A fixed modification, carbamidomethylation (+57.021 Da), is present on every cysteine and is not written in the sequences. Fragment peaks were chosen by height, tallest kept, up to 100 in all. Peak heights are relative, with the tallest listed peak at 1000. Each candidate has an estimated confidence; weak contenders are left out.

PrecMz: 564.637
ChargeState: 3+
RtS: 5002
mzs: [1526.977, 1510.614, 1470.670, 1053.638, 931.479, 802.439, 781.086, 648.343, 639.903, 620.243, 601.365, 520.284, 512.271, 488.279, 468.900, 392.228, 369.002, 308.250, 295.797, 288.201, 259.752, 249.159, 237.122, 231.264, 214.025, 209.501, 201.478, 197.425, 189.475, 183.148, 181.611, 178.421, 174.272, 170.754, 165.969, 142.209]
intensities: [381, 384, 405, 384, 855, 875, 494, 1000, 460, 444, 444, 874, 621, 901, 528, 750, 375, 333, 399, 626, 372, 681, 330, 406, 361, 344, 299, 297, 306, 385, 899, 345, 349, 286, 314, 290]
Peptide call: (+27.99)-HLLQQLESNLAELR
Certainty: 90%
Mods: formylation on the N-terminus
Calculated mass: 1690.9002 Da
Bonds covered: 8 of 13
Observed mass: 1690.889 Da
Order not shown by the fragments: H1-L3, S8-N9, A11-E12, L13-R14
Peak annotations: 648.343 b5; 488.279 y4; 802.439 y7; 520.284 b4; 931.479 y8; 392.228 b3; 288.201 y2; 601.365 y5

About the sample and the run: Digested with trypsin. Which instrument and fragmentation? Orbitrap Fusion Lumos and HCD.